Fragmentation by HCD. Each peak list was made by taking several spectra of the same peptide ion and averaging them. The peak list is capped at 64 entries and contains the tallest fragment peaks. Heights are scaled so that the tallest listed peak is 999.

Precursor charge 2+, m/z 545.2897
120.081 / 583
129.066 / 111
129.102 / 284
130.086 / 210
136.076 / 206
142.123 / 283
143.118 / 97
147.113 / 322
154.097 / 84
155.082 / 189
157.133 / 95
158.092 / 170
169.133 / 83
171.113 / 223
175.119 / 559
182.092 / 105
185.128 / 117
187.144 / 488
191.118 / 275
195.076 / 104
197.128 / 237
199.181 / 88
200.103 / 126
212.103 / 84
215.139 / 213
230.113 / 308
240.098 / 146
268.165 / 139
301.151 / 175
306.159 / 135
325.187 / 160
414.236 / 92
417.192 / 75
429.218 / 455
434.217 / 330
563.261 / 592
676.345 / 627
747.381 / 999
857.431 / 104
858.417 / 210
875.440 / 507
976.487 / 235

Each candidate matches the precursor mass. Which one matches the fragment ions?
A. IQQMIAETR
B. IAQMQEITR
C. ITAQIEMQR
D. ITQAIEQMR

Answer: D (ITQAIEQMR). b and y ion matches: 2 for A, 3 for B, 8 for C and 10 for D.

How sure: near certain
Fragment ions: {"y6": 747.38, "y5": 676.35, "y4": 563.26, "y1": 175.12, "y7": 875.44, "a2": 187.14, "y7-H2O++": 429.22, "y3": 434.22, "internal TQ": 230.11, "b2-H2O": 197.13, "y8": 976.49, "b2": 215.14, "y7-NH3": 858.42, "internal TQA": 301.15, "y1-NH3": 158.09, "b3-H2O": 325.19, "y2": 306.16, "internal QA": 200.10, "internal AI": 185.13, "y7-H2O": 857.43, "internal AI-CO": 157.13, "b4": 414.24, "internal TQ-H2O": 212.10, "y3-NH3": 417.19}